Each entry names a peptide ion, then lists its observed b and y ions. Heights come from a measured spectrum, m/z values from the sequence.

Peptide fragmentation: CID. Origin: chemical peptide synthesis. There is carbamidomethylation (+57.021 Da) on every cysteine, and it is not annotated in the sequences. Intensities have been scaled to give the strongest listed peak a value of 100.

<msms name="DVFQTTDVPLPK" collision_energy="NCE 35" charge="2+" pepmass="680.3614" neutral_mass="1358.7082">
<MZ>215.103 244.166 357.250 362.171 385.226 454.302 490.230 499.779 553.371 573.314 591.277 622.848 668.398 692.325 769.445 807.352 870.493 906.420 998.552 1003.473 1116.557 1145.620 1213.610</MZ>
<ab>2.9 26.0 2.6 7.6 0.6 100.0 11.7 4.4 17.2 52.1 19.8 0.8 16.5 4.1 29.6 12.6 51.1 74.7 17.9 2.4 37.9 8.2 1.5</ab>
<label>"b2+" "y2+" "y3+" "b3+" "y7++" "y4+" "b4+" "y9++" "y5+" "y10++" "b5+" "y11++" "y6+" "b6+" "y7+" "b7+" "y8+" "b8+" "y9+" "b9+" "b10+" "y10+" "b11+"</label>
</msms>

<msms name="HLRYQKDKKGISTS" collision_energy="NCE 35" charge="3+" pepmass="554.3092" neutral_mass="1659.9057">
<MZ>207.098 251.150 294.130 349.690 360.716 407.214 407.251 413.738 418.230 464.235 471.251 482.277 546.306 570.315 592.330 599.346 627.838 627.857 684.399 698.373 705.889 720.425 727.915 762.431 778.439 826.468 835.452 941.495 963.547 1254.669 1254.707</MZ>
<ab>7.2 10.4 8.1 8.7 9.8 5.0 5.0 51.5 7.9 3.4 74.6 18.1 7.1 5.0 17.3 26.4 16.2 16.2 99.8 14.7 48.7 50.3 87.1 100.0 31.1 11.6 27.7 6.2 3.2 1.4 1.4</ab>
<label>"y2+" "b2+" "y3+" "b5++" "y7++" "y4+" "b3+" "b6++" "y8++" "y5+" "b7++" "y9++" "y10++" "b4+" "y6+" "b9++" "y11++" "b10++" "b11++" "b5+" "y12++" "y7+" "b12++" "y13++" "b13++" "b6+" "y8+" "b7+" "y9+" "y11+" "b10+"</label>
</msms>

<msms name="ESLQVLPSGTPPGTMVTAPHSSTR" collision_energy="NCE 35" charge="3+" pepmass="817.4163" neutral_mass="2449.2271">
<MZ>276.167 294.148 330.166 363.199 378.193 450.231 458.225 478.251 557.293 587.290 594.296 622.806 670.377 671.333 684.342 719.859 755.379 767.430 770.383 842.410 854.462 856.427 890.936 911.483 947.478 955.496 997.012 1012.531 1044.525 1061.042 1086.536 1109.584 1117.583 1138.565 1187.584 1206.636 1244.605 1263.658 1341.658 1438.711 1495.746 1594.815 1683.812</MZ>
<ab>0.1 0.2 0.2 0.1 0.1 0.1 1.1 0.2 3.4 0.9 0.5 0.4 11.5 2.4 2.3 6.7 1.4 0.9 2.0 1.3 0.8 0.8 100.0 0.4 28.1 0.6 7.4 1.5 0.2 1.5 0.6 0.1 0.4 0.1 0.1 0.1 0.1 0.1 0.1 0.4 0.1 0.1 0.1</ab>
<label>"y2+" "y5++" "b3+" "y3+" "y7++" "y4+" "b4+" "y9++" "b5+" "y5+" "y11++" "y12++" "b6+" "y13++" "y6+" "y14++" "y7+" "b7+" "y15++" "y17++" "b8+" "y8+" "y18++" "b9+" "y19++" "y9+" "y20++" "b10+" "b21++" "y21++" "y10+" "b11+" "y22++" "b23++" "y11+" "b12+" "y12+" "b13+" "y13+" "y14+" "b15+" "b16+" "y17+"</label>
</msms>

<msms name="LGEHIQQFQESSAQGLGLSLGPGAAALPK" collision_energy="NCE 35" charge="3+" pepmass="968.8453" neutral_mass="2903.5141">
<MZ>300.155 314.195 357.250 362.721 428.287 437.214 477.246 499.324 541.275 550.298 570.361 576.343 605.796 649.312 661.396 678.357 692.828 724.435 725.425 728.347 781.457 792.376 804.459 806.416 820.887 877.429 894.541 905.940 912.497 953.484 962.482 976.526 981.573 1005.998 1062.540 1091.050 1094.657 1114.089 1139.577 1151.678 1168.088 1203.606 1210.585 1234.661 1239.125 1264.762 1274.643 1297.617 1321.784 1331.185 1367.712 1379.712 1384.649 1449.842 1455.686 1520.880 1583.745 1607.911 1640.766 1694.944 1753.850 1810.872 1923.956 1952.045</MZ>
<ab>0.1 0.2 4.1 0.2 2.9 1.3 0.9 4.4 0.9 0.9 2.0 0.5 1.1 0.7 1.2 1.7 1.0 47.7 17.3 2.1 94.4 9.1 2.7 2.2 8.2 24.9 23.1 16.8 5.0 18.6 0.4 0.4 25.5 19.4 60.0 63.9 7.8 0.7 1.6 21.3 2.8 9.7 5.0 1.5 9.9 2.7 26.0 1.9 14.9 100.0 2.4 2.4 1.0 1.5 2.8 0.6 2.1 0.5 0.9 0.2 0.8 0.5 0.2 0.1</ab>
<label>"b3+" "y7++" "y3+" "y8++" "y4+" "b4+" "b8++" "y5+" "b9++" "b5+" "y6+" "y13++" "b10++" "b11++" "y15++" "b6+" "b12++" "y8+" "y16++" "b13++" "y9+" "b14++" "y18++" "b7+" "b15++" "b16++" "y10+" "b17++" "y20++" "b8+" "b18++" "y21++" "y11+" "b19++" "b20++" "b21++" "y12+" "y23++" "b22++" "y13+" "b23++" "b24++" "b10+" "y25++" "b25++" "y14+" "b26++" "b11+" "y15+" "b27++" "y27++" "b28++" "b12+" "y16+" "b13+" "y17+" "b14+" "y18+" "b15+" "y19+" "b16+" "b17+" "b18+" "y21+"</label>
</msms>

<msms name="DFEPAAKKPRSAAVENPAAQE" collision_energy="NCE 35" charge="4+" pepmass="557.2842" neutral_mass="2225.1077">
<MZ>263.103 276.119 296.492 347.156 380.187 380.877 392.145 409.888 418.193 433.567 444.235 457.246 489.923 490.268 492.761 515.246 532.622 533.283 560.235 570.812 571.297 603.648 612.331 614.328 621.807 627.327 629.289 631.272 655.345 670.334 685.365 693.692 704.367 734.381 734.899 758.332 759.367 798.429 799.420 856.442 857.400 869.466 887.462 928.437 940.487 976.005 982.513 984.515 999.474 1298.685</MZ>
<ab>9.8 13.8 0.7 5.8 0.6 0.6 14.5 1.8 2.8 7.8 2.6 1.9 4.3 4.3 7.7 10.2 5.1 8.5 0.4 0.3 44.0 18.1 3.8 3.3 10.6 100.0 5.4 7.4 15.8 14.6 8.6 82.5 3.6 3.6 3.6 2.0 1.9 1.5 5.6 15.3 4.4 2.7 0.6 0.4 2.7 2.2 0.3 0.3 0.5 0.1</ab>
<label>"b2+" "y2+" "b8+++" "y3+" "b7++" "b10+++" "b3+" "b11+++" "y4+" "b12+++" "b8++" "b13+++" "y14+++" "b14+++" "b9++" "y5+" "y15+++" "b15+++" "b5+" "b10++" "b16+++" "b17+++" "y18+++" "b11++" "y12++" "b18+++" "y6+" "b6+" "y19+++" "y13++" "b13++" "b20+++" "y20+++" "y14++" "b14++" "y7+" "b7+" "y15++" "b15++" "b16++" "y8+" "y17++" "b8+" "y9+" "b18++" "b19++" "y19++" "b9+" "y10+" "b12+"</label>
</msms>